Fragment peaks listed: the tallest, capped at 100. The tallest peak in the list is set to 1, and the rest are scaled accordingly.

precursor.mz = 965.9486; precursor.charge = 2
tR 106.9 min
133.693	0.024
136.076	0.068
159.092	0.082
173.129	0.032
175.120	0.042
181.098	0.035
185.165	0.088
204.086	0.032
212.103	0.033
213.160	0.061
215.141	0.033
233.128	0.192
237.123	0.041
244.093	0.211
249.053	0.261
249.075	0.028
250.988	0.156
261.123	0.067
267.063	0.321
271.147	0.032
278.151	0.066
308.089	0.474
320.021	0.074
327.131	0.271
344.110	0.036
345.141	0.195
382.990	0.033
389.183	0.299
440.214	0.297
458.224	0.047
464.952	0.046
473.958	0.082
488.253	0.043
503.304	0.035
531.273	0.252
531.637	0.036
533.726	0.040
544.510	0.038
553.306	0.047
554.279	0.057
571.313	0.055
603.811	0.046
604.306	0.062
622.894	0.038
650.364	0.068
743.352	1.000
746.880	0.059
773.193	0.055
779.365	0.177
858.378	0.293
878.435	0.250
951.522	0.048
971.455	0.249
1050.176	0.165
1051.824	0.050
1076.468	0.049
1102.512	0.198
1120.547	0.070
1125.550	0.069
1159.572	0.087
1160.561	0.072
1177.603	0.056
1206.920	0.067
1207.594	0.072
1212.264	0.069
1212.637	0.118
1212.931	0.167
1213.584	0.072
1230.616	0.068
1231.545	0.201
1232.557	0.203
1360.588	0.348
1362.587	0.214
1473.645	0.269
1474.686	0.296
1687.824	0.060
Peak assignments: y1 +R = 175.120, y4 +C(+57.02)PV = 531.273, y6 +PD = 743.352, y7 +D = 858.378, y8 +L = 971.455, y9 +M = 1102.512, y10 +E = 1231.545, y11 +E = 1360.588, y14 +TLL = 1687.824, b2 +DQ = 244.093, b3 +T = 345.141, b4 +L = 458.224, b5 +L = 571.313, b3-H2O = 327.131, b4-H2O = 440.214, b5-H2O = 553.306, b5-NH3 = 554.279, internal-TL = 215.141, y10 isotope = 1232.557
What it could be:
1. DQTLLEEMLDPDC(+57.02)PVR (99%)
Chemical formula: C80H131N21O30S2 | Theoretical neutral mass: 1929.8812 Da | Mass error: +0.7 ppm | Backbone bonds with an ion: 11 of 15 | Protein: Senescence marker protein-30, putative (IscW_ISCW022359, B7QF78) | Measured neutral mass: 1929.883 Da | Order not shown by the fragments: D1-Q2, P11-D12, C13-V15

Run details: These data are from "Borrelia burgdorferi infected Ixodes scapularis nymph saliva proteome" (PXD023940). Sample conditions: organism: Ixodes scapularis; material: saliva. The protein sample was treated with trypsin for digestion. Instrument for these spectra: Q Exactive.